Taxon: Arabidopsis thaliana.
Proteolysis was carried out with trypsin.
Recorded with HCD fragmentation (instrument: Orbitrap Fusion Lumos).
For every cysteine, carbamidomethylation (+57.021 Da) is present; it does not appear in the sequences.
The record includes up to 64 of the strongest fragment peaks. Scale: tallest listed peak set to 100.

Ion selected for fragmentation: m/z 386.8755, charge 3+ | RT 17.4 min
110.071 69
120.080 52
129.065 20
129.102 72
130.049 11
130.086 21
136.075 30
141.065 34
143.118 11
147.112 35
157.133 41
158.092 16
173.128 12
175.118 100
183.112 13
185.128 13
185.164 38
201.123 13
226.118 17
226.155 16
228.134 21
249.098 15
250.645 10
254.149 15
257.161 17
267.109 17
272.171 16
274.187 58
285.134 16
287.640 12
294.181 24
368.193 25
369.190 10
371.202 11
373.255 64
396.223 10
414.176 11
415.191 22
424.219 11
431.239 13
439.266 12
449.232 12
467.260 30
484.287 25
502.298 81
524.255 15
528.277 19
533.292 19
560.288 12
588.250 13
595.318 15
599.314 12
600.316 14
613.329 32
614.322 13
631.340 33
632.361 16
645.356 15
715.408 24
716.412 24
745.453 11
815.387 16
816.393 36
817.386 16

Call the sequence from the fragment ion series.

The precursor at m/z 386.8755 with charge 3+ has a neutral mass of 1157.605 Da.

Here is the y series, read from the C-terminus and starting from water plus a proton (19.018):
y1 175.118: +156.100 = R
y2 274.187: +99.069 = V
y3 373.255: +99.068 = V
y4 502.298: +129.043 = E
y5 631.340: +129.042 = E
The gap from the last y ion to the whole peptide (MH+) is 527.27, which corresponds to a gap, not read here

b ladder from the N-terminus, baseline proton = 1.007:
b 415.191: +414.184 = a gap, not read here
b 528.277: +113.086 = L/I

Reading, N- to C-terminus: <gap 414.184>LEEVVR (unresolved stretches are given as masses). Leu and Ile weigh the same, so both are written L.

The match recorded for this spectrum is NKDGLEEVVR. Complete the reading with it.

414.184 = NKDG (calculated 414.186)
Its calculated mass is 1157.604 Da, and the precursor gives 1157.605.

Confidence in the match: high
Peaks accounted for:
- 175.118: y1
- 502.298: y4
- 373.255: y3
- 274.187: y2
- 631.340: y5
- 613.329: y5-H2O
- 484.287: y4-H2O
- 415.191: b4
- 528.277: b5
- 257.161: y2-NH3
- 226.118: b2-NH3
- 158.092: y1-NH3